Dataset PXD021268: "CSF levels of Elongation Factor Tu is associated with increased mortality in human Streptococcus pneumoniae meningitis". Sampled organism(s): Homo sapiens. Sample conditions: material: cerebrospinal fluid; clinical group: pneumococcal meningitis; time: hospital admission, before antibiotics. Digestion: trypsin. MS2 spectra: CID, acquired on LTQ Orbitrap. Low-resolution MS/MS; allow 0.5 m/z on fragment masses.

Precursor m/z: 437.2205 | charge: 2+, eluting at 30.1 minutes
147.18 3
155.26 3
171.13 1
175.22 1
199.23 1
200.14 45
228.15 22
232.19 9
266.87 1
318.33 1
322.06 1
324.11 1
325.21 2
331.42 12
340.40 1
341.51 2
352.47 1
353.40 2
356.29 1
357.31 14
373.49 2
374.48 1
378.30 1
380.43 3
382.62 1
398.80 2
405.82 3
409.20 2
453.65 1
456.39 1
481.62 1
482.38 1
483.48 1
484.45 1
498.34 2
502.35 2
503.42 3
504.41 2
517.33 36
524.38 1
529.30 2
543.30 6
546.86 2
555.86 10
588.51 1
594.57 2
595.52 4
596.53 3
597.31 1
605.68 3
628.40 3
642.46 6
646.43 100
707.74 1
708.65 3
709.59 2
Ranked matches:
* [+57.0215]-GLEWVGR, favoured
Observed mass: 872.426 Da
Labelled peaks: {"646.43": "y5", "200.14": "a2", "517.33": "y4", "228.15": "b2", "357.31": "b3", "331.42": "y3", "232.19": "y2", "642.46": "b5", "543.30": "b4", "628.40": "y5-H2O", "380.43": "y6 2+"}